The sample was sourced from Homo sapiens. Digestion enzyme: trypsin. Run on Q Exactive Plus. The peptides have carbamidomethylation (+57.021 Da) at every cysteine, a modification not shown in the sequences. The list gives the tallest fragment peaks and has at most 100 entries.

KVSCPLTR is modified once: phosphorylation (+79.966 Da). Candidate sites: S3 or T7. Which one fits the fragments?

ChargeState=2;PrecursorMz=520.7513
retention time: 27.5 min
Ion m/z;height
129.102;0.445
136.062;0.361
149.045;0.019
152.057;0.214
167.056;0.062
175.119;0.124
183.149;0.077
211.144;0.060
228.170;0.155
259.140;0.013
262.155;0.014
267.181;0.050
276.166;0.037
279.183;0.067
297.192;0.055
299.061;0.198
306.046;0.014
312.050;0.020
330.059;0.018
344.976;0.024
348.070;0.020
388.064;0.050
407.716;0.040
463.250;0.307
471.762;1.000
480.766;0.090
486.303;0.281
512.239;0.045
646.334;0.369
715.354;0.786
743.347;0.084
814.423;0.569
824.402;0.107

S3 accounts for y2 at 276.166, y4 at 486.303 and y5 at 646.334, which T7 cannot do. site: S3 | peptide: KVS[Phospho]CPLTR.

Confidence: confident
Fragment matches: parent-H3PO4^2 at 471.76 | y6-H3PO4 at 715.35 | y7-H3PO4 at 814.42 | y5 at 646.33 | y4 at 486.30 | b2 at 228.17 | y1 at 175.12 | b2-NH3 at 211.14 | b3-H3PO4 at 297.19 | parent-NH3^2 at 512.24 | y7-H3PO4^2 at 407.72 | y2 at 276.17 | y2-NH3 at 259.14